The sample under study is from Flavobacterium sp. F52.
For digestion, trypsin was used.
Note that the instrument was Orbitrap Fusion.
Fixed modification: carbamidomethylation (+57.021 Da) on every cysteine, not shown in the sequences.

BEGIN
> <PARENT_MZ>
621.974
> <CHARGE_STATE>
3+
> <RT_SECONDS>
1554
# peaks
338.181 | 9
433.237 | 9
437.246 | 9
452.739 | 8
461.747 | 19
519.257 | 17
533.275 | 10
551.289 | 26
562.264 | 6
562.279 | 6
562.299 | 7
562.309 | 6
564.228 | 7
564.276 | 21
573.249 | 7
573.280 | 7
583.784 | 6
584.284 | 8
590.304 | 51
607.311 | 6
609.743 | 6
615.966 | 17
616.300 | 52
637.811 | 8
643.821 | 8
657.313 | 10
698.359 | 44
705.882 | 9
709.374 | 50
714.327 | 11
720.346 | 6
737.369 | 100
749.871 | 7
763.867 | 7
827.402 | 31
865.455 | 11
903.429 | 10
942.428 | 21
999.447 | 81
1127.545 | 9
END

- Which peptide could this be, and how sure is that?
  RFTQGFKGDEFNVYR (99%)

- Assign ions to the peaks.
  338.18 y2; 433.24 b7^2; 437.25 y3; 452.74 b8-H2O^2; 461.75 b8^2; 519.26 b9^2; 533.28 b4; 551.29 y4; 562.31 a5; 564.28 y9^2; 573.28 b5-NH3; 583.78 b10^2; 584.28 b10^2 isotope; 590.30 b5; 615.97 prec-H2O^3; 616.30 prec-NH3^3; 637.81 y10^2; 657.31 b11^2; 698.36 y5; 709.37 a6; 714.33 b12^2; 720.35 b6-NH3; 737.37 b6; 763.87 b13^2; 827.40 y6; 865.46 b7; 942.43 y7; 999.45 y8; 1127.55 y9